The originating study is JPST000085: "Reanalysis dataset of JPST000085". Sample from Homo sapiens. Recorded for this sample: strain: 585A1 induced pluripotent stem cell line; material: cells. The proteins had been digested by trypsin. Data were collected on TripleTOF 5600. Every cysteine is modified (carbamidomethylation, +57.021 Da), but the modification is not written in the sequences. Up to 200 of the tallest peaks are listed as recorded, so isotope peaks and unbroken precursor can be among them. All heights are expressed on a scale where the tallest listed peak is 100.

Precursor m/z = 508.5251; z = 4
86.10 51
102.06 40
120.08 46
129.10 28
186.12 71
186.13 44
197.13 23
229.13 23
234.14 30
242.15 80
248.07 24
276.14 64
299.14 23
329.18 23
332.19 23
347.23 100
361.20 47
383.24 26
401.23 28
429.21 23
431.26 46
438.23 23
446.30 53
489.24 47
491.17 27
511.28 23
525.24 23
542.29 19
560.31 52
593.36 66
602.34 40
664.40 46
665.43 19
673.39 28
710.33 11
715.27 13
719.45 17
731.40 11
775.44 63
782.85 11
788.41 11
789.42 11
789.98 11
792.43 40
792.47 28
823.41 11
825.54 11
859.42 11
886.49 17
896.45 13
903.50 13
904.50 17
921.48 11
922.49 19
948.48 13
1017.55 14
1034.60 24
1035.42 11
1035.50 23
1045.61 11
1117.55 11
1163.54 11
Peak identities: 332.19 [y(3) +ANK]; 431.26 [y(4) +V]; 560.31 [y(5) +E]; 673.39 [y(6) +L]; 788.41 [y(7) +D]; 1163.54 [y(10) +QSC]; 242.15 [b(3) +GAI]; 542.29 [y(5)-H2O]; 86.10 [Imm-L/I]; 102.06 [Imm-E]
Peptide: GAIILSSLLQSCDLEVANK - probable, 90%
Modified residues: only the fixed ones
Molecular formula: C87H151N23O30S
Monoisotopic mass: 2030.0718 Da
Precursor error: -0.2 ppm
Matched intensity: 20%
Cleavages seen: 7 of 18
Taxon: Homo sapiens
Observed mass: 2030.071 Da
Order not shown by the fragments: G1-I3, I4-L9, Q10-C12, A17-K19